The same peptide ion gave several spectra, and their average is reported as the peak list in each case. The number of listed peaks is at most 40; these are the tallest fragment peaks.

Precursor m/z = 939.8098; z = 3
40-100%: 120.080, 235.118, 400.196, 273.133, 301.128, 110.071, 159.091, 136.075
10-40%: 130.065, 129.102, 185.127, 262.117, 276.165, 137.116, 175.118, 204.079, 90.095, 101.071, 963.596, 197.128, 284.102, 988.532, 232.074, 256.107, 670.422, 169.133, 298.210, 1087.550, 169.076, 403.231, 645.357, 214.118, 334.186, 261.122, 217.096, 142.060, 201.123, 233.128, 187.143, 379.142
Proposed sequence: NWVMIPHVTHFDK(+8.01)TDITELEAFR(+10.01)
Conf.: probable, 90%
Could also be: n/a
PTMs: a heavy SILAC label on K13 and a heavy SILAC label on R23
Elemental formula: C116[13C]12H191N27[15N]6O36S
Backbone bonds with an ion: 7 of 22
Protein: Dihydrolipoyllysine-residue acetyltransferase component of pyruvate dehydrogenase complex (aceF, P06959)
Ion assignments:
imm. H	110.07
imm. F	120.08
imm. W	159.09
y1	185.13
internal VT	201.12
internal PH	235.12
a2	273.13
b2-NH3	284.10
b2	301.13
internal PHV	334.19
b3	400.20
y3	403.23
y5	645.36
y8	988.53
y18 2+	1087.55

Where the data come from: This one is from Escherichia coli. Fragmentation by HCD.